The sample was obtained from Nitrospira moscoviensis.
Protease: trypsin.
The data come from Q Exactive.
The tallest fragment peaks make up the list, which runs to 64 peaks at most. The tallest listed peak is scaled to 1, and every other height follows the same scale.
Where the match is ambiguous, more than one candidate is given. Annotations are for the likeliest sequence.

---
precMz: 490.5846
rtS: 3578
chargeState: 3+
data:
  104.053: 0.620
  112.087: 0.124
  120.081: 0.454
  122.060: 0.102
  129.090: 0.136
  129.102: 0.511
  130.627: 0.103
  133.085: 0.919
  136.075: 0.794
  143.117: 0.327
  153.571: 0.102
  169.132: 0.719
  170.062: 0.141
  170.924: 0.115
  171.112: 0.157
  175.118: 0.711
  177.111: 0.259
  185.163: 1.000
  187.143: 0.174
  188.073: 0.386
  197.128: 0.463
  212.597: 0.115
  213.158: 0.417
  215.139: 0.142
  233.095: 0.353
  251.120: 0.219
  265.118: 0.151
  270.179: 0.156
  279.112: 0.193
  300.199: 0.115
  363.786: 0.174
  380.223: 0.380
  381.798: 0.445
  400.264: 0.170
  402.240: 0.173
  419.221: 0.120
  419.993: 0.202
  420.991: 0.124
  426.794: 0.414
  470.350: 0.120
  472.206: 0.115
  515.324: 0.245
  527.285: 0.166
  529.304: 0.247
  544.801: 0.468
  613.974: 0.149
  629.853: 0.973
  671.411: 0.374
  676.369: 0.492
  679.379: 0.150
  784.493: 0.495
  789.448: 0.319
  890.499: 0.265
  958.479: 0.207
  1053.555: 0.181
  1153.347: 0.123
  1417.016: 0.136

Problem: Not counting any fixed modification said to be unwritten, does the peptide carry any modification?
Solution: No modifications to list.

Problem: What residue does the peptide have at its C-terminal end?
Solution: The residue is arginine (R).

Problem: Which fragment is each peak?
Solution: y1 at 175.12 | y3 at 400.26 | y4 at 529.30 | y5 at 676.37 | y6 at 789.45 | y7 at 890.50 | y8 at 1053.56 | y8 2+ at 527.29 | a2 at 233.10 | Imm-M at 104.05 | Imm-R-NH3 at 112.09 | Imm-F at 120.08 | Imm-Y at 136.08

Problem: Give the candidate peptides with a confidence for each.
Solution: MEGVYTLFEKPR (0.99)

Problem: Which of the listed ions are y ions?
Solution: y1, y3, y4, y5, y6, y7 and y8.

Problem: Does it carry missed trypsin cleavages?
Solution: None.

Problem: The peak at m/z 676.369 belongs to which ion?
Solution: The peak at m/z 676.369 is assigned to y5, which represents the last 5 residues (FEKPR), charge 1+.

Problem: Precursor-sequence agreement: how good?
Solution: The expected m/z is 490.5868, making the error -4.4 ppm.